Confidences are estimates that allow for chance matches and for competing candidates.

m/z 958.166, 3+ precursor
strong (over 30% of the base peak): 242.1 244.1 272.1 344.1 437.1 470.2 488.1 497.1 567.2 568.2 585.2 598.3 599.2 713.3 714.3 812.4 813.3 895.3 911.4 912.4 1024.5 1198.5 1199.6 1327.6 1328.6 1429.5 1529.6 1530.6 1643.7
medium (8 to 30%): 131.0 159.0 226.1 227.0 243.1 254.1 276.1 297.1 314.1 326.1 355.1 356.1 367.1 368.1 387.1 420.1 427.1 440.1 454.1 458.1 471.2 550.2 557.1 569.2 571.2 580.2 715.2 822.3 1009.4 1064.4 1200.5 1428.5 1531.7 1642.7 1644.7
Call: SALQNAASIAGM[+15.9949]VLTTEC[+71.0371]IVVDKPEPK
How sure: 0.90
Mods: oxidation on M12 and propionamide on C18 | Chemical formula: C123H210N32O42S2 | Share of listed intensity explained: 54% | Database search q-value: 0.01 | Source protein: Chaperonin GroEL 2 (groEL2, Q10WQ4) | Location: 502-528 | Species: Trichodesmium erythraeum | Observed mass: 2871.476 Da
Labelled peaks: a2+ 131.0; b2+ 159.0; y2-H2O+ 226.1; y2+ 244.1; b3-H2O+ 254.1; b3+ 272.1; y3-H2O+ 355.1; y3-NH3+ 356.1; y4+ 470.2; y4+ M+1 471.2; b6-H2O+ 567.2; b6-NH3+ 568.2; y5-H2O+ 580.2; b6+ 585.2; y5+ 598.3; y6+ 713.3; y6+ M+1 714.3; y7+ 812.4; y14++ 822.3; y8+ 911.4; y8+ M+1 912.4; y18++ 1009.4; y9+ 1024.5; y10+ 1198.5; y11+ 1327.6; y11+ M+1 1328.6; y12+ 1428.5; y13+ 1529.6; y13+ M+1 1530.6; y14+ 1642.7

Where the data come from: Sample organism: Trichodesmium erythraeum IMS101. Experimental condition: strain: IMS101. The digesting enzyme was trypsin. The measurements were made on Orbitrap Fusion. Fragment masses are of low resolution, good to about 0.5 m/z.